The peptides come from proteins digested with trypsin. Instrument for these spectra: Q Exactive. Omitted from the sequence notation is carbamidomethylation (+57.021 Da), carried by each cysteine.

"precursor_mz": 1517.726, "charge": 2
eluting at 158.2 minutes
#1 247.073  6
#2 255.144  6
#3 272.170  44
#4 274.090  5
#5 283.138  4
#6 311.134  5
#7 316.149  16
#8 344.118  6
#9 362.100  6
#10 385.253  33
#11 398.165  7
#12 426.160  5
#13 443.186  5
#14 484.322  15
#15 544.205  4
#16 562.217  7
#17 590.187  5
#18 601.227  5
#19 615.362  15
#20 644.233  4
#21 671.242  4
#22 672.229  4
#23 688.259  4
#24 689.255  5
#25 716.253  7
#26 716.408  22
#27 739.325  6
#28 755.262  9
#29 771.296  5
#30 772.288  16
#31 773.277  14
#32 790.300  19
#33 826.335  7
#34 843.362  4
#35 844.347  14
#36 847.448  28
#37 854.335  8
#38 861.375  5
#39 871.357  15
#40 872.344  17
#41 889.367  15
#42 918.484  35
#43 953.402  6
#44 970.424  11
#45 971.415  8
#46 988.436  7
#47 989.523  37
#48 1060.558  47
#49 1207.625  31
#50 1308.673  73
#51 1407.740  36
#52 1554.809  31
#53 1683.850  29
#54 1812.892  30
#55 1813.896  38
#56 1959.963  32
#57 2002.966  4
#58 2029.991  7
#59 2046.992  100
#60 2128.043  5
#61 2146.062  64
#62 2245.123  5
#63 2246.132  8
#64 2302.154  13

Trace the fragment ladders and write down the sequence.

Since the precursor at m/z 1517.726 has charge 2+, its neutral mass is 3033.437 Da.

The y-ion series, read from the C-terminus, with a start of 19.018 (water plus a proton):
y2 272.170: +253.152 = possibly P + R
y3 385.253: +113.083 = L/I
y4 484.322: +99.069 = V
y5 615.362: +131.040 = M
y6 716.408: +101.046 = T
y7 847.448: +131.040 = M
y8 918.484: +71.036 = A
y9 989.523: +71.039 = A
y10 1060.558: +71.035 = A
y11 1207.625: +147.067 = F
y12 1308.673: +101.048 = T
y13 1407.740: +99.067 = V
y14 1554.809: +147.069 = F
y15 1683.850: +129.041 = E
y16 1812.892: +129.042 = E
y17 1959.963: +147.071 = F
y18 2046.992: +87.029 = S
y19 2146.062: +99.070 = V
y20 2245.123: +99.061 = V
y21 2302.154: +57.031 = G
Beyond the last y ion, up to the whole peptide (MH+): 732.29 = a gap, not read here

For the b series, read from the N-terminus and start from a proton (1.007):
b(n) 316.149: +315.142 = possibly E + W
b(n) 562.217: +246.068 = possibly D + M
b(n) 790.300: +228.083 = possibly M + P, or N + N
b(n) 889.367: +99.067 = V
b(n) 988.436: +99.069 = V

Between the cleavages of b 562.217 and y 2302.154, by the precursor mass: 171.08 = possibly G + N

These singly charged ions give only part of the sequence: (315.142 Da)(246.068 Da)(171.08 Da)GVVSFEEFVTFAAAMTMVL(253.152 Da). L is written for L/I.

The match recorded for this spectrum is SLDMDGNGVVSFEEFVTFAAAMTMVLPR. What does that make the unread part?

The gap of 315.142 is SLD, calculated 315.143.
The gap of 246.068 is MD, calculated 246.067.
The gap of 171.08 is GN, calculated 171.064.
The gap of 253.152 is PR, calculated 253.154.
The whole peptide comes to 3033.429 Da, against 3033.437 measured.

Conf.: high
Identified fragments:
y2: 272.170
y3: 385.253
y4: 484.322
y5: 615.362
y6: 716.408
y7: 847.448
y8: 918.484
y9: 989.523
y10: 1060.558
y11: 1207.625
y12: 1308.673
y13: 1407.740
y14: 1554.809
y15: 1683.850
y16: 1812.892
y17: 1959.963
y18: 2046.992
y19: 2146.062
y20: 2245.123
y21: 2302.154
b3: 316.149
b5: 562.217
b8: 790.300
b9: 889.367
b10: 988.436
y2-NH3: 255.144
y19-H2O: 2128.043
b5-H2O: 544.205
b6-H2O: 601.227
b7-NH3: 716.253
b8-H2O: 772.288
b8-NH3: 773.277
b9-H2O: 871.357
b9-NH3: 872.344
b10-H2O: 970.424
b10-NH3: 971.415
a9: 861.375
int(DM): 247.073
int(DGNG): 344.118
int(DMD): 362.100
y16 13C: 1813.896
y20 13C: 2246.132